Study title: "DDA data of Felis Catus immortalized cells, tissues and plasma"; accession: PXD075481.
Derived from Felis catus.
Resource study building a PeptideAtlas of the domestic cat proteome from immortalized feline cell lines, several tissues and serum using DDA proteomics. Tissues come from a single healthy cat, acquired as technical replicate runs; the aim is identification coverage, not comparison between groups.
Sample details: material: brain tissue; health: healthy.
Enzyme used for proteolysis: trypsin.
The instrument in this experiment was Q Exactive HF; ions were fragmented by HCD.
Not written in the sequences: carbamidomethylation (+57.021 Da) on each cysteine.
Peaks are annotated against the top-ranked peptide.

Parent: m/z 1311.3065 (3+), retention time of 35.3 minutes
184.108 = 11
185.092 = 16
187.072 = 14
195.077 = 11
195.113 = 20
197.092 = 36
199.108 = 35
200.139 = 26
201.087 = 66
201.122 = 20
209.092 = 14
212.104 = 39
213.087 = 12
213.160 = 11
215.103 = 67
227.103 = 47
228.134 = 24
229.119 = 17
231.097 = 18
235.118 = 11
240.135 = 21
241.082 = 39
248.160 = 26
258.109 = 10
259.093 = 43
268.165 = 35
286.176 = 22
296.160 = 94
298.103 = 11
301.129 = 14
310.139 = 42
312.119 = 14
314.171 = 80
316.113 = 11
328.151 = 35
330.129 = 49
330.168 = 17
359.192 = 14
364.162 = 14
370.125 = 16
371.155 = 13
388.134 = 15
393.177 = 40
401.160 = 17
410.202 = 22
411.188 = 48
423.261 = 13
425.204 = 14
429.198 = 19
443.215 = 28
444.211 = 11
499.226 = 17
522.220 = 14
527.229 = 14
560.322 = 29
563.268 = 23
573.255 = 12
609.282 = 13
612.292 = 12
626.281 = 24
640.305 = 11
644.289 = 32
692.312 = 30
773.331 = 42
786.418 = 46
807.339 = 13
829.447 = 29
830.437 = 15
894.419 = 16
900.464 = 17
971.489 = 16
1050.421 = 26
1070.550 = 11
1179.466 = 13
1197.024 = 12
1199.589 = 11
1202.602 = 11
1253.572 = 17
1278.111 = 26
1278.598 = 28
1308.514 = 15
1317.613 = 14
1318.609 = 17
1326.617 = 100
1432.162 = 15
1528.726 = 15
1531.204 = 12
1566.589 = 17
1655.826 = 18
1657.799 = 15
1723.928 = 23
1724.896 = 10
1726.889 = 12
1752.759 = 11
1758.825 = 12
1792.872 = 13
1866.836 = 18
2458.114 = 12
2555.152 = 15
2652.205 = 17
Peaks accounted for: 197.09 [b2-H2O], 215.10 [b2], 286.18 [a3], 296.16 [b3-H2O], 310.14 [int(PET-H2O)], 314.17 [b3], 328.15 [int(PET)], 359.19 [int(EKT)], 364.16 [int(PEH)], 370.13 [int(EEE-H2O)], 388.13 [int(EEE)], 410.20 [int(PTPN)], 411.19 [int(PPSE)], 423.26 [y3], 425.20 [b4-H2O], 429.20 [int(PETT)], 443.22 [b4], 560.32 [y4], 640.31 [int(PEHYI)], 786.42 [y6], 900.46 [y7], 971.49 [y8], 1070.55 [y9], 1199.59 [y10], 1278.11 [y22²⁺], 1317.61 [y23-H2O²⁺], 1326.62 [y23²⁺], 1432.16 [y25²⁺], 1528.73 [y13], 1531.20 [y27²⁺], 1657.80 [y14], 1758.83 [y15], 2458.11 [y21], 2555.15 [y22], 2652.21 [y23]
Candidate: (ac)-ATVEPETTPTPNPPPSEEEKTESNQEVANPEHYIK
Estimated probability: 99%
Modifications: acetylation on the N-terminus | Molecular formula: C169H259N43O65 | Precursor mass error: +17.6 ppm | Cleavages seen: 18 of 34 | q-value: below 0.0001 | Protein: Eukaryotic translation initiation factor 4E (EIF4E, A0ABI8A062) | Residues: 43-77 | Measured neutral mass: 3930.898 Da | Order taken from the database: A1-T2, P5-T8, P9-T10, P11-N12, P15-K20, S23-Q25, P30-E31, Y33-K35